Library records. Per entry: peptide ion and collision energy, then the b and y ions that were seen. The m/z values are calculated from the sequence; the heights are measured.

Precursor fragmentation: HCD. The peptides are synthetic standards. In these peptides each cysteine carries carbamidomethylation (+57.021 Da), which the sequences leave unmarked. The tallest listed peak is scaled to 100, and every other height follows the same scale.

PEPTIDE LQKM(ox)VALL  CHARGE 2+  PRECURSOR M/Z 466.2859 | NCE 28
'818.480': 20 [y7]
'800.470': 45 [b7]
'690.422': 57 [y6]
'687.386': 100 [b6]
'616.349': 19 [b5]
'517.280': 10 [b4]
'409.744': 5 [y7²⁺]
'400.739': 28 [b7²⁺]
'370.245': 4 [b3]
'344.197': 57 [b6²⁺]
'316.223': 2 [y3]
'308.678': 7 [b5²⁺]
'245.186': 62 [y2]
'242.150': 33 [b2]
'132.102': 64 [y1]

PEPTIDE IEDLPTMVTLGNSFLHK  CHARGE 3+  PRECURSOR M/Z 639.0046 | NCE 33
'1444.762': 11 [y13]
'1347.709': 10 [y12]
'1246.661': 18 [y11]
'1115.621': 37 [y10]
'1016.552': 99 [y9]
'1000.502': 4 [b9]
'915.505': 45 [y8]
'901.461': 2 [y16²⁺]
'899.454': 5 [b8]
'836.940': 4 [y15²⁺]
'802.421': 100 [y7]
'800.386': 14 [b7]
'779.427': 7 [y14²⁺]
'745.399': 17 [y6]
'722.884': 49 [y13²⁺]
'674.358': 9 [y12²⁺]
'669.345': 7 [b6]
'631.356': 11 [y5]
'623.834': 7 [y11²⁺]
'544.324': 9 [y4]
'508.780': 6 [y9²⁺]
'471.245': 13 [b4]
'458.256': 7 [y8²⁺]
'401.714': 3 [y7²⁺]
'397.256': 10 [y3]
'358.161': 77 [b3]
'284.172': 38 [y2]
'243.134': 53 [b2]
'147.113': 12 [y1]

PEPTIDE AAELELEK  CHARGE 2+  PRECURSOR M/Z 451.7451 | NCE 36
'831.446': 14 [y7]
'760.409': 35 [y6]
'631.366': 50 [y5]
'518.282': 41 [y4]
'389.239': 71 [y3]
'385.208': 2 [b4]
'276.155': 58 [y2]
'272.124': 17 [b3]
'147.113': 49 [y1]
'143.081': 100 [b2]

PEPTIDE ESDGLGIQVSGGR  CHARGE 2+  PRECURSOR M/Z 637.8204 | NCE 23
'1145.591': 1 [y12]
'1058.559': 7 [y11]
'986.479': 2 [b10]
'943.532': 9 [y10]
'899.447': 6 [b9]
'886.510': 5 [y9]
'800.378': 5 [b8]
'773.426': 100 [y8]
'716.405': 16 [y7]
'672.320': 12 [b7]
'603.321': 66 [y6]
'573.299': 3 [y12²⁺]
'559.236': 7 [b6]
'529.783': 8 [y11²⁺]
'502.214': 20 [b5]
'475.262': 22 [y5]
'472.270': 3 [y10²⁺]
'443.759': 2 [y9²⁺]
'389.130': 5 [b4]
'376.194': 37 [y4]
'332.109': 3 [b3]
'289.162': 11 [y3]
'232.140': 2 [y2]
'217.082': 4 [b2]

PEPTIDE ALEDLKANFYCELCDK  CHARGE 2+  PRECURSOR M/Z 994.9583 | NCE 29
'1842.804': 5 [b15]
'1804.788': 2 [y14]
'1675.745': 6 [y13]
'1567.746': 7 [b13]
'1560.719': 8 [y12]
'1454.662': 8 [b12]
'1447.634': 37 [y11]
'1325.620': 4 [b11]
'1319.539': 100 [y10]
'1248.502': 48 [y9]
'1165.589': 6 [b10]
'1134.459': 25 [y8]
'1002.525': 12 [b9]
'987.391': 36 [y7]
'959.440': 7 [y15²⁺]
'902.898': 22 [y14²⁺]
'855.457': 7 [b8]
'838.376': 19 [y13²⁺]
'824.328': 28 [y6]
'780.863': 38 [y12²⁺]
'741.414': 30 [b7]
'724.321': 25 [y11²⁺]
'670.377': 8 [b6]
'664.297': 16 [y5]
'542.282': 29 [b5]
'535.254': 27 [y4]
'429.198': 71 [b4]
'422.170': 49 [y3]
'314.171': 11 [b3]
'262.140': 18 [y2]
'185.128': 35 [b2]
'147.113': 14 [y1]

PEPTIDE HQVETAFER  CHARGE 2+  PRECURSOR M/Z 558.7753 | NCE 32
'979.484': 53 [y8]
'942.432': 2 [b8]
'851.426': 100 [y7]
'813.389': 2 [b7]
'752.357': 33 [y6]
'666.321': 3 [b6]
'623.315': 21 [y5]
'595.283': 1 [b5]
'522.267': 9 [y4]
'494.236': 5 [b4]
'490.246': 3 [y8²⁺]
'451.230': 6 [y3]
'365.193': 9 [b3]
'304.162': 3 [y2]
'266.125': 60 [b2]
'175.119': 18 [y1]

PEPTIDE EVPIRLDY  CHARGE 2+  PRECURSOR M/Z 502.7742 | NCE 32
'776.430': 100 [y6]
'679.377': 27 [y5]
'595.356': 20 [b5]
'566.293': 19 [y4]
'388.719': 81 [y6²⁺]
'298.182': 17 [b5²⁺]
'297.108': 4 [y2]
'229.118': 9 [b2]
'182.081': 18 [y1]